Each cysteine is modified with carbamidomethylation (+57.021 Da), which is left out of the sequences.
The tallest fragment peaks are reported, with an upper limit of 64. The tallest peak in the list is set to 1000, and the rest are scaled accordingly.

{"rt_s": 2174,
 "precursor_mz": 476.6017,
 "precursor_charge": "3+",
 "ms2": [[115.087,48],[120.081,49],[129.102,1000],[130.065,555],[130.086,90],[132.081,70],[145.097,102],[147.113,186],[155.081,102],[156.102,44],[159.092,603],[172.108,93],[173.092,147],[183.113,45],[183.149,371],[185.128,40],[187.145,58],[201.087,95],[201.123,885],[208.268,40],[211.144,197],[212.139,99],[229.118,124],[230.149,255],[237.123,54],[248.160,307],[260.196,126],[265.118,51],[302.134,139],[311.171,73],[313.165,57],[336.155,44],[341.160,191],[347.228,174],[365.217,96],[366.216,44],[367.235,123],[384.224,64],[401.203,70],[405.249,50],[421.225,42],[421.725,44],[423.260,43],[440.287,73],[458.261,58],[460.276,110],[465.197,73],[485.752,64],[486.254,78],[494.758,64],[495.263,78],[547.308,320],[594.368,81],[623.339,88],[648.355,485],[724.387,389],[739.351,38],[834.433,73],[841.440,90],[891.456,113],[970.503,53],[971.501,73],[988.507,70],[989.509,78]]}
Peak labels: 129.102 y1-H2O, 130.086 y1-NH3, 147.113 y1, 159.092 W immonium, 212.139 b2-H2O, 230.149 b2, 248.160 y2, 302.134 TAE internal, 341.160 PGW internal, 347.228 y3, 365.217 PLPG internal, 401.203 TAEV internal, 423.260 b4-NH3, 440.287 b4, 458.261 y4-H2O, 485.752 y9-H2O^2+, 486.254 y9-H2O^2+ M+1, 494.758 y9^2+, 495.263 y9^2+ M+1, 547.308 y5, 648.355 y6, 834.433 y7, 891.456 y8, 970.503 y9-H2O, 988.507 y9, 989.509 y9 M+1
Plausible peptides:
- TKPLPGWTAEVTK (confident)
Modified residues: none
Elemental formula: C66H106N16O19
Matched intensity: 50%
Cleavages seen: 9 of 12
Protein's organism: Amycolatopsis mediterranei

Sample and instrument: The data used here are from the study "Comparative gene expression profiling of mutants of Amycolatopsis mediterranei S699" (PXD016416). The sample originates from Amycolatopsis mediterranei S699. Recorded for this sample: material: cells. Proteins were cut into peptides with trypsin. Instrument for these spectra: Q Exactive.